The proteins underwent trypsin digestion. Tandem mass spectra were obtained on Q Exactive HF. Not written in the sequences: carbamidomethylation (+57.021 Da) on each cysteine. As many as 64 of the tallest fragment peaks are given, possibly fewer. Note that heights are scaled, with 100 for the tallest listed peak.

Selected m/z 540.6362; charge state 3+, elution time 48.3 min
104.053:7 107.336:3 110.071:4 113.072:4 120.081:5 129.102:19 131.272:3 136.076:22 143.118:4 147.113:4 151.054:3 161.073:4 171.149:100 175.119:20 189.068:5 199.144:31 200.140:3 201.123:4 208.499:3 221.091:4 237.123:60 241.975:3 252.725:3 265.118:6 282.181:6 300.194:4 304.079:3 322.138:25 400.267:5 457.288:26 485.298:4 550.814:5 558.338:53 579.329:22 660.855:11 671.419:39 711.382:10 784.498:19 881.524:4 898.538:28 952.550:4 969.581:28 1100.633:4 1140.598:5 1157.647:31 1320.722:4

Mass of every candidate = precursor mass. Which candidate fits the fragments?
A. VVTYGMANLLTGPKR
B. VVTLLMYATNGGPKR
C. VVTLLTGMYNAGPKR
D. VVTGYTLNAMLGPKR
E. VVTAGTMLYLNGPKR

A, that is, VVTYGMANLLTGPKR. b and y ions with a match: 18 for A, 8 for B, 8 for C, 10 for D and 8 for E.

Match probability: 0.99
Peak identities: 175.119 is y(1), 400.267 is y(3), 457.288 is y(4), 558.338 is y(5), 671.419 is y(6), 784.498 is y(7), 898.538 is y(8), 969.581 is y(9), 485.298 is y(9)(2+), 1100.633 is y(10), 550.814 is y(10)(2+), 1157.647 is y(11), 579.329 is y(11)(2+), 1320.722 is y(12), 660.855 is y(12)(2+), 711.382 is y(13)(2+), 199.144 is b(2), 300.194 is b(3), 881.524 is y(8)-NH3, 952.550 is y(9)-NH3, 1140.598 is y(11)-NH3, 282.181 is b(3)-H2O, 171.149 is a(2), 161.073 is internal GM-CO, 189.068 is internal GM, 201.123 is internal VT, 221.091 is internal YG, 237.123 is internal TY-CO, 265.118 is internal TY, 322.138 is internal TYG, 104.053 is immonium M, 136.076 is immonium Y